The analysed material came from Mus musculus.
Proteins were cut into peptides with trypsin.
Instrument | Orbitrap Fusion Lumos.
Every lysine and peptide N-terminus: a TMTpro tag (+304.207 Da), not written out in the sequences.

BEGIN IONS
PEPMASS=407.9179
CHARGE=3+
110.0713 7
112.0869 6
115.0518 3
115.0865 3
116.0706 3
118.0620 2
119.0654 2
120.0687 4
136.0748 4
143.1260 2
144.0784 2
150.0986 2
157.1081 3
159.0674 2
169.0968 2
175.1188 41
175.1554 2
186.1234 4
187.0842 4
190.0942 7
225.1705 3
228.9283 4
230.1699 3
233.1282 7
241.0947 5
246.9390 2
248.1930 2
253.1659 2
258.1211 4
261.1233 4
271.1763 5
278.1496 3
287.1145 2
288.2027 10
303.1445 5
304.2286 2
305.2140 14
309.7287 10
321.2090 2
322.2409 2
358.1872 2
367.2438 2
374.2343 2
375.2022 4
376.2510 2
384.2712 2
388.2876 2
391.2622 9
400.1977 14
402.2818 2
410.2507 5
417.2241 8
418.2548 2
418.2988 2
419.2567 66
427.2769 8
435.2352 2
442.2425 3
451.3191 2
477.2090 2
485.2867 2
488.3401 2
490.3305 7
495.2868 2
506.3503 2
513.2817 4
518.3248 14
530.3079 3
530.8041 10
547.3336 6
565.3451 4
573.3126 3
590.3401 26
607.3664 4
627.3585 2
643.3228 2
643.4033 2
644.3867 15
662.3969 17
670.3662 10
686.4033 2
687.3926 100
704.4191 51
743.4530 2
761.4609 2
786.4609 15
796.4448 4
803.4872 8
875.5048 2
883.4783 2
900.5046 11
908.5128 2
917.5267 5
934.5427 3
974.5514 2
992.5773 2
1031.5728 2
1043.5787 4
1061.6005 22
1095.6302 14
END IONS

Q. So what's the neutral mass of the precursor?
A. Multiplying (m/z − 1.00728) by 3 gives a neutral mass of 1220.732 Da.

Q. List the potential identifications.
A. NVPYRIR
Conf.: 95%

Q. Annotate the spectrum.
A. 175.1188 -> y_1, 288.2027 -> y_2, 607.3664 -> y_4, 704.4191 -> y_5, 803.4872 -> y_6, 419.2567 -> b_1, 518.3248 -> b_2, 934.5427 -> b_5, 157.1081 -> y_1-18, 271.1763 -> y_2-17, 427.2769 -> y_3-17, 590.3401 -> y_4-17, 687.3926 -> y_5-17, 786.4609 -> y_6-17, 391.2622 -> a_1, 490.3305 -> a_2, 233.1282 -> internal-PY-28, 261.1233 -> internal-PY, 417.2241 -> internal-PYR, 530.3079 -> internal-PYRI, 112.0869 -> R-17 immonium, 136.0748 -> Y immonium, 305.2140 -> intact tag

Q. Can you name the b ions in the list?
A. b1, b2 and b5.